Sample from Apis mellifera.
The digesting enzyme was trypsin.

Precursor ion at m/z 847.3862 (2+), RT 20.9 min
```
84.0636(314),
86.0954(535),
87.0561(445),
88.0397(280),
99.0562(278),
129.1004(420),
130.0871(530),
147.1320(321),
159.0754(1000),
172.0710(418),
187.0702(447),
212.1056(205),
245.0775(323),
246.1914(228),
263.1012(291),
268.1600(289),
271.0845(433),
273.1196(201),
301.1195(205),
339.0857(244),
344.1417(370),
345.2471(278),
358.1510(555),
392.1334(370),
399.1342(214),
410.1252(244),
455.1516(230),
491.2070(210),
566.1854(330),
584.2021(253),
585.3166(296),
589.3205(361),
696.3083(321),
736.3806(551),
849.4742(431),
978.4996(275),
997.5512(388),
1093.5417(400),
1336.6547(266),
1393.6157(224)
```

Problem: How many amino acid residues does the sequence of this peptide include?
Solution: Residue count: 15.

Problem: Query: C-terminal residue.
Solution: K, that is, lysine.

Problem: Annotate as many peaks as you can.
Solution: 345.2471 is y3 +VVK, 589.3205 is y5 +DE, 736.3806 is y6 +F, 849.4742 is y7 +I, 978.4996 is y8 +E, 1093.5417 is y9 +D, 1336.6547 is y11 +NE, 1393.6157 is y12 +G, 187.0702 is b2 +DA, 301.1195 is b3 +N, 129.1004 is y1-H2O, 130.0871 is y1-NH3, 455.1516 is b5-NH3, 584.2021 is b6-NH3, 88.0397 is a1, 159.0754 is a2, 273.1196 is a3, 172.0710 is internal NG, 245.0775 is internal ED, 263.1012 is internal FD, 344.1417 is internal DEV, 491.2070 is internal FDEV, 86.0954 is Imm-L/I, 87.0561 is Imm-N

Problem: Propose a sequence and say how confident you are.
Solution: DANGNEDEIFDEVVK
Reliability: high